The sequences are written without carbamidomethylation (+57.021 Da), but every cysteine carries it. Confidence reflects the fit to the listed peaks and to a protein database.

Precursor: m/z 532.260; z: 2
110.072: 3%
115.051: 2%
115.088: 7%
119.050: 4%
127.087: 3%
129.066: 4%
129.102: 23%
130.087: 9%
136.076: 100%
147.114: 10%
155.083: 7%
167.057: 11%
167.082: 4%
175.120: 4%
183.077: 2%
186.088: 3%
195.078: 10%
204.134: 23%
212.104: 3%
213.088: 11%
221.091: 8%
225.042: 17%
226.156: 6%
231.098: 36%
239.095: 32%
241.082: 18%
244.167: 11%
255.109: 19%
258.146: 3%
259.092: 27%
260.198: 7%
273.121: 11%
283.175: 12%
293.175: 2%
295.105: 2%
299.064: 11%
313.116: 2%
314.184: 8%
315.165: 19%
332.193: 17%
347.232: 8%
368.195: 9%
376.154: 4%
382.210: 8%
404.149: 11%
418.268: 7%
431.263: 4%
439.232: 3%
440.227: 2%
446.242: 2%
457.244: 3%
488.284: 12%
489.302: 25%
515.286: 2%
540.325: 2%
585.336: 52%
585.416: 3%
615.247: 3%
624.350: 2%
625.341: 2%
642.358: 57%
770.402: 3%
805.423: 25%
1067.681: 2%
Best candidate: EEYGPGVQGK
How sure: 0.90
Modifications: none
Molecular formula: C46H70N12O17
From protein: Centrosomal protein POC5 (POC5, Q8NA72)
Residues: 386-395
Organism: Homo sapiens
Neutral mass: 1062.505 Da
Stretches of unproven order: none
Fragment annotation: 147.11 = y1 | 204.13 = y2 | 332.19 = y3 | 431.26 = y4 | 488.28 = y5 | 585.34 = y6 | 293.18 = y6(2+) | 642.36 = y7 | 805.42 = y8 | 259.09 = b2 | 129.10 = y1-18 | 130.09 = y1-17 | 314.18 = y3-18 | 315.17 = y3-17 | 241.08 = b2-18 | 404.15 = b3-18 | 615.25 = b6-18 | 231.10 = a2 | 127.09 = int. GP-28 | 155.08 = int. GP | 186.09 = int. QG | 212.10 = int. GPG | 221.09 = int. YG | 382.21 = int. PGVQ | 439.23 = int. PGVQG | 136.08 = immonium Y

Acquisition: The biological material was derived from Homo sapiens. Recorded for this sample: strain: HEK293T; material: cells; method: Q Exactive, data-dependent MS/MS. Digest: trypsin. The peptide ions were fragmented by HCD.